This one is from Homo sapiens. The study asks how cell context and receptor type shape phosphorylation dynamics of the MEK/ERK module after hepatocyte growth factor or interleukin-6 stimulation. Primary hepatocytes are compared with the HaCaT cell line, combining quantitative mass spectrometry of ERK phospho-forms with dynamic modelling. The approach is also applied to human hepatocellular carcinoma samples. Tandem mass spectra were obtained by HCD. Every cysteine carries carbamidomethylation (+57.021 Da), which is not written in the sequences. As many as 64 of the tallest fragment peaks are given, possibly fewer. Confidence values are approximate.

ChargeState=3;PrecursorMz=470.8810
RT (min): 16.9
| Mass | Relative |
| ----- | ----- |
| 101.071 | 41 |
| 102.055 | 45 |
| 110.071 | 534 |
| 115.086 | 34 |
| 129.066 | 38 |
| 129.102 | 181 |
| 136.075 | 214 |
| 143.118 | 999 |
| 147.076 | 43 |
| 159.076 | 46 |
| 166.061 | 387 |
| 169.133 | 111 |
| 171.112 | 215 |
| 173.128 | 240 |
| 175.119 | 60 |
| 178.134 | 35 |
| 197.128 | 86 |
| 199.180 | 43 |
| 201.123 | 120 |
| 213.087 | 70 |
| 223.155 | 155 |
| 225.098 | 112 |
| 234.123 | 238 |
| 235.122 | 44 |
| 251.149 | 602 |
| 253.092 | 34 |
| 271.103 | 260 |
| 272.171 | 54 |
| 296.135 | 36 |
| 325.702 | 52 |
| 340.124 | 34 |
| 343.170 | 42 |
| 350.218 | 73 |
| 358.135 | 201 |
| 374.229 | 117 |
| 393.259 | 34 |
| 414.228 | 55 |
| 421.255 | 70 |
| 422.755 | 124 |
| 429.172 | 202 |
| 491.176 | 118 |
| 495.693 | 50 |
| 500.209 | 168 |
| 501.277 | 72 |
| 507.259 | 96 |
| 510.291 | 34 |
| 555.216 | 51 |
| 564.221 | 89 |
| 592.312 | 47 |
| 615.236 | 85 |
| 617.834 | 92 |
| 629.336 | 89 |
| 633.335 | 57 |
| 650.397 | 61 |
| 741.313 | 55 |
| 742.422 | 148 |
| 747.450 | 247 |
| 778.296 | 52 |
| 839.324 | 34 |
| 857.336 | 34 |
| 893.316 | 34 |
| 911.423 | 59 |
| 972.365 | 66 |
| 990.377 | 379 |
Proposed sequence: AVIHPDYDAASHD (almost certain, 99%)
Theoretical neutral mass: 1409.6212 Da; Precursor mass error: +0.0 ppm; Intensity explained: 61%; Backbone bonds with an ion: 10 of 12; Source protein: Kallikrein-6 (KLK6, Q92876); Location: 92-104; Neutral mass: 1409.621 Da; Residues whose order the peaks leave open: A1-V2, H12-D13
Labelled peaks: y2 = 271.10 | y3 = 358.14 | y4 = 429.17 | y5 = 500.21 | y6 = 615.24 | y7 = 778.30 | y8 = 893.32 | y9 = 990.38 | y9^2 = 495.69 | y10^2 = 564.22 | b2 = 171.11 | b4 = 421.26 | b6 = 633.34 | b8 = 911.42 | y2-H2O = 253.09 | y3-H2O = 340.12 | y9-H2O = 972.37 | y10-H2O^2 = 555.22 | a2 = 143.12 | a4 = 393.26 | int AS = 159.08 | int PD = 213.09 | int IH-CO = 223.16 | int SH = 225.10 | int IH = 251.15 | int ASH = 296.14 | int VIH = 350.22 | int PDYD = 491.18 | Imm-H = 110.07 | Imm-Y = 136.08